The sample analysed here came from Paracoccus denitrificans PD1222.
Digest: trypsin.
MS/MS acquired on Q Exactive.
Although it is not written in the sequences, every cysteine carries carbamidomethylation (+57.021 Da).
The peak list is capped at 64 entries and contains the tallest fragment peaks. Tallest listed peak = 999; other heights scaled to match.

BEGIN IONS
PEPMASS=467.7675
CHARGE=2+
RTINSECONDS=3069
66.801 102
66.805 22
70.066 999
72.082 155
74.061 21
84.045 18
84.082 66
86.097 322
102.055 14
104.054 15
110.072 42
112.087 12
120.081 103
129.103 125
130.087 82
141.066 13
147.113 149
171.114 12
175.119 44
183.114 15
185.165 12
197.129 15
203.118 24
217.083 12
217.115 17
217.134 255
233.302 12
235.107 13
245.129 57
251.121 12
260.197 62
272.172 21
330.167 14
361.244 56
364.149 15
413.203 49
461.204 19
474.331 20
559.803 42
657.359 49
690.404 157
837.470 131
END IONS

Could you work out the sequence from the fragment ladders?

With m/z 467.7675 and charge 2+, the precursor has a neutral mass of 933.520 Da.

Beginning at water plus a proton (19.018), read the y ions from the C-terminus:
y1 147.113: +128.095 = K
y2 260.197: +113.084 = L/I
y3 361.244: +101.047 = T
y4 474.331: +113.087 = L/I
y6 690.404: +216.073 = a gap consistent with D + T, or E + S
y7 837.470: +147.066 = F
Subtract the last y ion from the whole peptide (MH+): 97.06 = P

b series | from N-terminus | start H+ (1.007):
b2 245.129: +244.122 = a gap consistent with F + P, or L/I + M
b4 461.204: +216.075 = a gap consistent with D + T, or E + S

Reading, N- to C-terminus: PF{216.075}LTLK (unresolved stretches are given as masses). L is written for L/I.

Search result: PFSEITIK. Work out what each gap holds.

216.075 Da is SE, whose residues add up to 216.075.
Peptide mass: 933.517 Da (calculated).

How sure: 0.99
Assignments: imm. P = 70.066 | imm. T = 74.061 | imm. E-H2O = 84.045 | imm. K-NH3 = 84.082 | imm. L/I = 86.097 | imm. E = 102.055 | imm. F = 120.081 | y1-H2O+ = 129.103 | y1-NH3+ = 130.087 | y1+ = 147.113 | int(SE) = 217.083 | a2+ = 217.134 | int(FS) = 235.107 | b2+ = 245.129 | y2+ = 260.197 | int(SEI) = 330.167 | y3+ = 361.244 | int(FSE) = 364.149 | b4+ = 461.204 | y4+ = 474.331 | y6+ = 690.404 | y7+ = 837.470